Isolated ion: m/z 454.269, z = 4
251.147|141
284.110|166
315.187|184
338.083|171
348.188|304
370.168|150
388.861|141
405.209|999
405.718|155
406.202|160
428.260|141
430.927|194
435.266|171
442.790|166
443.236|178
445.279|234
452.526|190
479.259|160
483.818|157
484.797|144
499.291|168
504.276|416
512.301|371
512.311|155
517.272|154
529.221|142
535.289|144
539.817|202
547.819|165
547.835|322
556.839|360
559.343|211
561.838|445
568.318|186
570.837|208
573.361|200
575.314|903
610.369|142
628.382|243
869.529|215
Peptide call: KSQGKVLQATVVAVGSGGK
Confidence in the match: 0.90
Modifications: none
Elemental formula: C78H140N24O25
Theoretical neutral mass: 1813.0421 Da
Explained intensity: 46%
Cleavages seen: 7 of 18
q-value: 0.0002
Observed mass: 1813.047 Da
Fragment annotation:
348.188 y4+
405.209 y5+
504.276 y6+
575.314 y7+
628.382 b6+
869.529 b8+
435.266 b8++
570.837 b11++
610.369 b6-H2O+
512.301 b10-H2O++
561.838 b11-H2O++

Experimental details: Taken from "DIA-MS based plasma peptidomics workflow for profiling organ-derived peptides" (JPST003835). Taxonomy: Mus musculus. Note that the peptides were measured with no protease digestion. Mass spectrometer: timsTOF HT.